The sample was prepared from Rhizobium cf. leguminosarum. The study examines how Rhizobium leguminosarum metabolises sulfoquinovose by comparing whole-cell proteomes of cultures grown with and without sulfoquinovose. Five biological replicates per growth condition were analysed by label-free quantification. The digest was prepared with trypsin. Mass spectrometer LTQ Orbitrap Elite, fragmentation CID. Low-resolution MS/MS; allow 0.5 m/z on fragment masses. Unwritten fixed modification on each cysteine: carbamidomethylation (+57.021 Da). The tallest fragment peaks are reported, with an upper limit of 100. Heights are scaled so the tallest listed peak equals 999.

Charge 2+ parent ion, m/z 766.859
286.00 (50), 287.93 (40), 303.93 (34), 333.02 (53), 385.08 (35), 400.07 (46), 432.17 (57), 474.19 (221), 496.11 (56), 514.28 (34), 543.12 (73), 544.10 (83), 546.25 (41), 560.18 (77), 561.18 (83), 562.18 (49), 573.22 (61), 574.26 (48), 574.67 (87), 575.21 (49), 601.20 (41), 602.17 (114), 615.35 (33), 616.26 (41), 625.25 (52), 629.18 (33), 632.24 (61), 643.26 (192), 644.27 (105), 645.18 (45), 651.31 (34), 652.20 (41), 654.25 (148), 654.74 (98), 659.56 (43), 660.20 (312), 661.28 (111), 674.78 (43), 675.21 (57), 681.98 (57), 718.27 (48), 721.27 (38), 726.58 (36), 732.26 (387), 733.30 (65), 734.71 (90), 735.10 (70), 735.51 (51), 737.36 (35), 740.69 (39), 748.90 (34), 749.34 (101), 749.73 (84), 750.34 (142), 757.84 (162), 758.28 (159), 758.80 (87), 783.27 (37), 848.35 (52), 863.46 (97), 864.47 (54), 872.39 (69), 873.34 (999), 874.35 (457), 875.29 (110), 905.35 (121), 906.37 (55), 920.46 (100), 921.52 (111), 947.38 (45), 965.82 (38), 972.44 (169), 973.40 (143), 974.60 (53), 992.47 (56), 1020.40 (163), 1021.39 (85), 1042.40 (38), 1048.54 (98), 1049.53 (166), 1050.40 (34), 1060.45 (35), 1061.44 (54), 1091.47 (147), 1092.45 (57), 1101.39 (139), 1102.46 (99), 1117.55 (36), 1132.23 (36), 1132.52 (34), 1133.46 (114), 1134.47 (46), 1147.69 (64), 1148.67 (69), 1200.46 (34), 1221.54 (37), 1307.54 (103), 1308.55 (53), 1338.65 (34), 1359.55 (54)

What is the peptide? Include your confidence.
ANFVEVPTDCPQR
Chance of being right: 0.99

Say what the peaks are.
y4 560.18; y5 675.21; y7 873.34; y8 972.44; y9 1101.39; y10 1200.46; b3 333.02; b4 432.17; b5 561.18; b6 660.20; b10 1133.46; b5-17 544.10; b6-17 643.26; parent-18(2+) 757.84; b6-17 iso1 644.27; b6 iso1 661.28; y7 iso1 874.35; y9 iso1 1102.46; b10 iso1 1134.47

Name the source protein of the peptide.
alpha-L-rhamnosidase (GGI64_001518, A0A7Z0DWF9, Rhizobium leguminosarum), residues 343 to 355 (other genes whose proteins hold it: 20).

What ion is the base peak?
m/z 873.34 = y7; the last 7 residues (PTDCPQR), charge 1+.

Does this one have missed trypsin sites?
The peptide contains none.

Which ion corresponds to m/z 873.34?
m/z 873.34: y7, the last 7 residues (PTDCPQR), charge 1+.